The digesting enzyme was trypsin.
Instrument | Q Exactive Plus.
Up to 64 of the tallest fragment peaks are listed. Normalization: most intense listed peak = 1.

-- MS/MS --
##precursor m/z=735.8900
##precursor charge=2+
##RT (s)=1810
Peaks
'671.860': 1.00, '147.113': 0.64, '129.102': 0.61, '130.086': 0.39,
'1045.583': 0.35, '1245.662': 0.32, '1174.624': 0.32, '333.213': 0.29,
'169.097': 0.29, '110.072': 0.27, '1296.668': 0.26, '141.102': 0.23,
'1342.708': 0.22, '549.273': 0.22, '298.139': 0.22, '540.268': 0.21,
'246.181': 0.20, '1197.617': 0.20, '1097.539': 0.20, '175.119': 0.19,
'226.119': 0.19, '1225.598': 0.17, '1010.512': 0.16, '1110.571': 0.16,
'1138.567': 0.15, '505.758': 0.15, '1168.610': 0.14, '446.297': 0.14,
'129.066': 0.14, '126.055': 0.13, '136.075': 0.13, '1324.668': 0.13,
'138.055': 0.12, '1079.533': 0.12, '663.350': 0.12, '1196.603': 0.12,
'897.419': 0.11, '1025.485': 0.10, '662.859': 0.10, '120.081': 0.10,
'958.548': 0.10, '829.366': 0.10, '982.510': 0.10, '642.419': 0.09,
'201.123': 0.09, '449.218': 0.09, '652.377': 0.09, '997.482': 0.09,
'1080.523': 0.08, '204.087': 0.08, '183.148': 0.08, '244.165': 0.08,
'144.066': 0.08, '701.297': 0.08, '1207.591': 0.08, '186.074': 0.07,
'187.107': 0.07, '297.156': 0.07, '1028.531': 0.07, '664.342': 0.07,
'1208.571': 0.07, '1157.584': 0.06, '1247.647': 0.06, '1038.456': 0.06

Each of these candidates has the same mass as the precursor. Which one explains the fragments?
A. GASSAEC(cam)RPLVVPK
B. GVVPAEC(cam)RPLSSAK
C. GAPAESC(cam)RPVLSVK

Answer: C

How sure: near certain, 99%
Labelled peaks: y1 +K 147.113 | y2 +V 246.181 | y3 +S 333.213 | y4 +L 446.297 | y6 +PV 642.419 | y8 +C(cam)R 958.548 | y9 +S 1045.583 | y10 +E 1174.624 | y11 +A 1245.662 | y12 +P 1342.708 | y12(2+) 671.860 | b2 +GA 129.066 | b3 +P 226.119 | b4 +A 297.156 | b8 829.366 | b10 +PV 1025.485 | b11 +L 1138.567 | b12 +S 1225.598 | b13 +V 1324.668 | y1-18 129.102 | y1-17 130.086 | y12-18(2+) 662.859 | y12-17(2+) 663.350 | b12-18 1207.591 | b12-17 1208.571 | a10 997.482 | a11 1110.571 | a13 1296.668 | AP-28 internal 141.102 | AP internal 169.097 | SV internal 187.107 | LS internal 201.123 | PAE internal 298.139